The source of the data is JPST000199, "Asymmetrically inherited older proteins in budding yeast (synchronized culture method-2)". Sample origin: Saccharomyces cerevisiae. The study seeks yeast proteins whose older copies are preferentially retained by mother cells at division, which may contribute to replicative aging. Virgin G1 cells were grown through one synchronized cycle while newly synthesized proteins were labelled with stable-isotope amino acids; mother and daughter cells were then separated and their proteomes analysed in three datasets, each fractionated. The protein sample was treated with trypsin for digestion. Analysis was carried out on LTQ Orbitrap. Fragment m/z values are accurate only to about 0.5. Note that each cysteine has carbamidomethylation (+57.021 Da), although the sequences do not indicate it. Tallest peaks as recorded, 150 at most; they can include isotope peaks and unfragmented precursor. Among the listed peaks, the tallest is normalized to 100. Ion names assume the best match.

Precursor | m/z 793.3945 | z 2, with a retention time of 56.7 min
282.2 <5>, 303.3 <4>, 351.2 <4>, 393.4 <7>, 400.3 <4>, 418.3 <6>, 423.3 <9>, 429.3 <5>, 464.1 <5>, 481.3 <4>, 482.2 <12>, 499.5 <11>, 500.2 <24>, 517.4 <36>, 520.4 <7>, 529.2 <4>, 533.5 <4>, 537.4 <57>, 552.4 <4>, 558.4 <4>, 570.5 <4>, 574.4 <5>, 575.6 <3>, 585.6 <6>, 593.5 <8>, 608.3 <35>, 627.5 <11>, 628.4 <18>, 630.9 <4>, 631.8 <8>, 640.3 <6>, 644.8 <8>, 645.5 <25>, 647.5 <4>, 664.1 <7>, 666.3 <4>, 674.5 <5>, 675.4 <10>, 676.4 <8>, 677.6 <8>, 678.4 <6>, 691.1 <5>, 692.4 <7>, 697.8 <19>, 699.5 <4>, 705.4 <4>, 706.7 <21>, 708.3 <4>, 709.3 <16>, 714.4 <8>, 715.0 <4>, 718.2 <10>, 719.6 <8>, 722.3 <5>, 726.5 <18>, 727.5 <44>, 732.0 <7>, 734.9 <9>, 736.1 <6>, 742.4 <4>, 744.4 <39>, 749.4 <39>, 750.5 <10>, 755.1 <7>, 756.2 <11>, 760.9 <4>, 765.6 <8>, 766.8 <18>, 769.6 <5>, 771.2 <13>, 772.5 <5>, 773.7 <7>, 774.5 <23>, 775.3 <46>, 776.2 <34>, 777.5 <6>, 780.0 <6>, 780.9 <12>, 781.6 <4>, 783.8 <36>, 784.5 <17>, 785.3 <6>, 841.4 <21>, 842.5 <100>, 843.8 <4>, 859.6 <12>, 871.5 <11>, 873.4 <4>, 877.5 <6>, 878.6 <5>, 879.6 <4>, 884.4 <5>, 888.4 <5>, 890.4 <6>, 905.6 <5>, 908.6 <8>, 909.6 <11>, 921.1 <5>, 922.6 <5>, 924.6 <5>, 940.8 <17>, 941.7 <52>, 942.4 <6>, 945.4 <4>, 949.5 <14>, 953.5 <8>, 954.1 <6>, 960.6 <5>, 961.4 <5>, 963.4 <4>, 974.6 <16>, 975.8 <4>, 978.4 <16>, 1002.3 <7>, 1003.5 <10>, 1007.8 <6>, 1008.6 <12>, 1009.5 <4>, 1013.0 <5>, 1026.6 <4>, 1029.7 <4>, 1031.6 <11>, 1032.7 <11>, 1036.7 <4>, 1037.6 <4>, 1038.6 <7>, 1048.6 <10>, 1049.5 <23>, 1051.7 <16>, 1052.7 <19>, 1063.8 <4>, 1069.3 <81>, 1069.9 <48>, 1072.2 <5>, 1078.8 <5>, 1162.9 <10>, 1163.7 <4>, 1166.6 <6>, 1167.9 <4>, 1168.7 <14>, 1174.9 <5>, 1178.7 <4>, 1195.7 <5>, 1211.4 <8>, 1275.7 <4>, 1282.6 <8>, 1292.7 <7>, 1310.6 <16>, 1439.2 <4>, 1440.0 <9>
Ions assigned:
- y2 +EK[+6.0201], 282.2
- y3 +F, 429.3
- y6 +LAN, 727.5
- y7 +D, 842.5
- y8 +V, 941.7
- y9 +Q, 1069.9
- y10 +V, 1168.7
- y11 +N, 1282.6
- y12^2+ +E, 706.7
- b4, 418.3
- b5 +V, 517.4
- b6 +Q, 645.5
- b7 +V, 744.4
- b8 +D, 859.6
- y8-NH3, 924.6
- y9-H2O, 1051.7
- y9-NH3, 1052.7
- b4-H2O, 400.3
- b5-NH3, 500.2
- b6-H2O, 627.5
- b6-NH3, 628.4
- b7-H2O, 726.5
- b8-H2O, 841.4
- b10-NH3, 1026.6
- precursor-H2O^2+, 784.5
Best candidate: SSENVQVDLANFEK[+6.0201] - 0.99
Calculated mass: 1584.7727 Da
Precursor mass error: +1.1 ppm
Bonds covered: 9 of 13
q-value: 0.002
Taxon: Saccharomyces cerevisiae
Measured neutral mass: 1584.774 Da
Order not fixed by the main ion series: L9-N11, E13-K14